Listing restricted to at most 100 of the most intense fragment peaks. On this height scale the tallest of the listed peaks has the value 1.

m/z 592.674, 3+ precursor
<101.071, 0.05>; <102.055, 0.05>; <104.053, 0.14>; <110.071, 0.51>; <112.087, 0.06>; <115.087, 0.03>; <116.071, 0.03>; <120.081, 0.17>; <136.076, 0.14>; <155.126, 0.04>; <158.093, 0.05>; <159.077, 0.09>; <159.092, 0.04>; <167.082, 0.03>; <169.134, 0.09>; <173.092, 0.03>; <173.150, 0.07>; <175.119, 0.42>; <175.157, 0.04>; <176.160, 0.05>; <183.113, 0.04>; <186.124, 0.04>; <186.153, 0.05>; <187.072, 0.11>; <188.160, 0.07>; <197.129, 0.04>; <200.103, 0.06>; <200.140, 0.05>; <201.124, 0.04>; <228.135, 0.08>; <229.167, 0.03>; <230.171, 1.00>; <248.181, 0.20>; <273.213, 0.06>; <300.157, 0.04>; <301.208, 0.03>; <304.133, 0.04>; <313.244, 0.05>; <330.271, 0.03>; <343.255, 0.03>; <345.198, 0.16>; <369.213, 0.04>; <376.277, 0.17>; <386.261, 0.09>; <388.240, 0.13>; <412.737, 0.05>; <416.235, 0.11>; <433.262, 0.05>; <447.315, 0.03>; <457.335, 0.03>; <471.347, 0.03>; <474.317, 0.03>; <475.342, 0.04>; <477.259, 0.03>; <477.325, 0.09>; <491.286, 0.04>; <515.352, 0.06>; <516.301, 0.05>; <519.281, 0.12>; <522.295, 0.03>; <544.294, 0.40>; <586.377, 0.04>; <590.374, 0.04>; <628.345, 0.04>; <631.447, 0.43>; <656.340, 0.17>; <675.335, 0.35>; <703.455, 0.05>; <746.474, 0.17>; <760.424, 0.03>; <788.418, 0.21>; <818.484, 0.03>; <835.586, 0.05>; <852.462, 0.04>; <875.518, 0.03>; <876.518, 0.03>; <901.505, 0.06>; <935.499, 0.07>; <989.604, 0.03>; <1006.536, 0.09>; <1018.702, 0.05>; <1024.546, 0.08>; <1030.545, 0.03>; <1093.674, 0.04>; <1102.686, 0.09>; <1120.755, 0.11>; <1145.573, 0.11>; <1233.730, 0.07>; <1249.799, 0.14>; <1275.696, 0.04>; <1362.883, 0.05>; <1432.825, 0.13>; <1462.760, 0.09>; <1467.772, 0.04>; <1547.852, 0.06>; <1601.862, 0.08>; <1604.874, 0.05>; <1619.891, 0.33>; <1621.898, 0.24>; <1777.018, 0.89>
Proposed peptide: [+229.1629]-DAQMLIEDVK[+229.1629]R - high, 99%
Share of listed intensity explained: 39%; Bond coverage: 9 of 10; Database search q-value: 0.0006; Protein's organism: Homo sapiens; Observed mass: 1775.000 Da
Ion assignments:
  230.171 tag ion
  631.447 y_3
  175.119 y_1
  544.294 b_3
  675.335 b_4
  788.418 b_5
  746.474 y_4
  345.198 b_1
  104.053 M immonium
  388.240 a_2
  416.235 b_2
  1145.573 b_8
  515.352 y_2-NH3
  901.505 b_6
  112.087 R-NH3 immonium
  158.093 y_1-NH3
  101.071 Q immonium
  102.055 E immonium
  516.301 a_3
  876.518 y_5 M+1
  875.518 y_5
  760.424 a_5
  1030.545 b_7

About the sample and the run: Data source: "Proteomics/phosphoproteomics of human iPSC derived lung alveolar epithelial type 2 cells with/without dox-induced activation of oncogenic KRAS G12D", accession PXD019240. The sample under study is from Homo sapiens. Sample details: strain: iPSC line with NKX2-1 GFP and SFTPC tdTomato reporters; material: iPSC-derived alveolar epithelial type 2 cells; genotype: doxycycline-inducible KRAS G12D in AAVS1; extract: whole proteome; tmt mix: doxycycline vs vehicle. Proteins were digested with trypsin. The measurements were made on Q Exactive HF-X. The software merged each recognised isotope cluster into one peak at charge 1.